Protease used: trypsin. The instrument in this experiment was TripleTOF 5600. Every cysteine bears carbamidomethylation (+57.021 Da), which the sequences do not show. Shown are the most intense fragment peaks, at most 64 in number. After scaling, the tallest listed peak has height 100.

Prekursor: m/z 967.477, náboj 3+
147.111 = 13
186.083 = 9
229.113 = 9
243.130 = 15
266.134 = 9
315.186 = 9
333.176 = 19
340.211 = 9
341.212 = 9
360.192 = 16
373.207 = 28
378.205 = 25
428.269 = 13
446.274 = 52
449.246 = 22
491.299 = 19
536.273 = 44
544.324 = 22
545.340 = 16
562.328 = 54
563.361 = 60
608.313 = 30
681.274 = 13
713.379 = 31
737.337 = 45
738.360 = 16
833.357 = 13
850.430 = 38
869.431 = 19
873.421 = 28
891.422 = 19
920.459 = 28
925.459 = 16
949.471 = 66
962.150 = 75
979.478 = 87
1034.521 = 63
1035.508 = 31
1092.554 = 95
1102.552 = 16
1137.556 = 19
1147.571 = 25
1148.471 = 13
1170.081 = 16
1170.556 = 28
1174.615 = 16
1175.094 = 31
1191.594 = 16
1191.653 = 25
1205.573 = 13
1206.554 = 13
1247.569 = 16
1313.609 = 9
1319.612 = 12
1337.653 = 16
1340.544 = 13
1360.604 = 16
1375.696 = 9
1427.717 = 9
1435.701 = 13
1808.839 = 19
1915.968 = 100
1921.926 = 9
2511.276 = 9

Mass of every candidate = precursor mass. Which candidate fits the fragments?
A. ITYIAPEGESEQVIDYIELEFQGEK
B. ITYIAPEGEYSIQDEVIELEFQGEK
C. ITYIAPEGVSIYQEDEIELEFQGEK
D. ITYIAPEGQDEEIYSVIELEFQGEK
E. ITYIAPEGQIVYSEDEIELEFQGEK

Which one? B, ITYIAPEGEYSIQDEVIELEFQGEK. How many b and y ions does each candidate match? 13 for A, 15 for B, 12 for C, 12 for D and 12 for E.

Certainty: 0.99
Assigned peaks:
y1: 147.111
y3: 333.176
b3-H2O: 360.192
b3: 378.205
b5: 562.328
y5: 608.313
y6: 737.337
y7: 850.430
y15-H2O++: 873.421
y8: 979.478
y9: 1092.554
b10: 1137.556
y10-NH3: 1174.615
y21++: 1205.573
b11-H2O: 1206.554
b12: 1337.653
y12: 1435.701
b16: 1808.839
b17: 1921.926